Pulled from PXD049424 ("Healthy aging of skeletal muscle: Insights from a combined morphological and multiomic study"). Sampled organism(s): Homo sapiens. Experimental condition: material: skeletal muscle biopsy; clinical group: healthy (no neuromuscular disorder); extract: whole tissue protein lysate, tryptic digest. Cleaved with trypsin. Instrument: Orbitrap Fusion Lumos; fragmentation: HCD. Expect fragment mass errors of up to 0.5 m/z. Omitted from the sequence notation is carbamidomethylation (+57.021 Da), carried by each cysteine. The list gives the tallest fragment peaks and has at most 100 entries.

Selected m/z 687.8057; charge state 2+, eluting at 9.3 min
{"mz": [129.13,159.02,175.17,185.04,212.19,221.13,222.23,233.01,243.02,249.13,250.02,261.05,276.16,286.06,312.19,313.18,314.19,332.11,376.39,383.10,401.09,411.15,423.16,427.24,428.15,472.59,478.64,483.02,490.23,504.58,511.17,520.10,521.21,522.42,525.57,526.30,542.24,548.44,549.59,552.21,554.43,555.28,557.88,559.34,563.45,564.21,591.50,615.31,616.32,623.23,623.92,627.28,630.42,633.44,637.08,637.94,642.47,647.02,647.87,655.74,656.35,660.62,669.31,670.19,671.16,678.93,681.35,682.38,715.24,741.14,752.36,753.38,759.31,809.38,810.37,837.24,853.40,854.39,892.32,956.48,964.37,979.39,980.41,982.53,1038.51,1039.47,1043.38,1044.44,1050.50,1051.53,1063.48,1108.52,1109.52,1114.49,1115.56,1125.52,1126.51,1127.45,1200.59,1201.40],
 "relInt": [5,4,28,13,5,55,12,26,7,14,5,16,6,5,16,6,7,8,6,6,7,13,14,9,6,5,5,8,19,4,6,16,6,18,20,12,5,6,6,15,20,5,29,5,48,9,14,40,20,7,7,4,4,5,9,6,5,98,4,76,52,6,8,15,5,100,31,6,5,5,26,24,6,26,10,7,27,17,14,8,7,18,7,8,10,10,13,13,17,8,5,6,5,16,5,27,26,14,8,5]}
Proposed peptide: EMASM(+15.99)KEEFTR (prob. 99%)
Modifications: oxidation on M5 | Formula: C56H91N15O21S2 | Monoisotopic mass: 1373.5955 Da | Precursor mass error: +1.0 ppm | Intensity explained: 27% | Backbone bonds with an ion: 9 of 10 | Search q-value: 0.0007 | Taxon: Homo sapiens | Residues the ladder does not order: E1-M2
Fragment matches: 175.17 [y1], 233.01 [a2], 243.02 [b2-H2O], 261.05 [b2], 276.16 [y2], 314.19 [b3-H2O], 332.11 [b3], 401.09 [b4-H2O], 423.16 [y3], 522.42 [y8²⁺], 552.21 [y4], 557.88 [y9²⁺], 678.93 [precursor-H2O²⁺], 681.35 [y5], 682.38 [y5 iso1], 809.38 [y6], 810.37 [y6 iso1], 956.48 [y7], 1043.38 [y8], 1114.49 [y9], 1115.56 [y9 iso1], 1200.59 [b10], 1201.40 [b10 iso1]